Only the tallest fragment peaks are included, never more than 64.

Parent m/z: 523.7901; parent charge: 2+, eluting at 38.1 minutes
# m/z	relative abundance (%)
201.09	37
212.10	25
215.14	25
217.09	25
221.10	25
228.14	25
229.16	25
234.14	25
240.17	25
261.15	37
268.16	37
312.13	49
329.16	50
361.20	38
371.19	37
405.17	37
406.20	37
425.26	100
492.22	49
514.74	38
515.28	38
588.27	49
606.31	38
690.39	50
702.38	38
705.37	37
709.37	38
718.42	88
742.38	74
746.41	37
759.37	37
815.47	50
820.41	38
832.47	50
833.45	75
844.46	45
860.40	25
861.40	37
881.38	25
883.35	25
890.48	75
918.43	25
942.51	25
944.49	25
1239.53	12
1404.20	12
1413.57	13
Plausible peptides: {"RGDYIPGLR": 0.50, "RGDYIPGIR": 0.50}
The sequence fits with Ile and with Leu.
What each peak is, taking the likeliest candidate: 312.13 = b3-NH3 | 329.16 = b3 | 371.19 = b7-H2O^2+ | 425.26 = y4-NH3 | 492.22 = b4 | 515.28 = parent-NH3^2+ | 588.27 = b5-NH3 | 718.42 = y6 | 759.37 = b7 | 833.45 = y7 | 890.48 = y8

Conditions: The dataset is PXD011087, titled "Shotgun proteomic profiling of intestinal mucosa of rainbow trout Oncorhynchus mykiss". Sample from Oncorhynchus mykiss. Experimental condition: material: posterior intestinal mucosa; treatment: Yersinia ruckeri biotype 2 (A7959-11) bath exposure; time: 3 days post exposure; extract: FASP tryptic digest. The protease used was trypsin. Mass spectrometer used: TripleTOF 5600.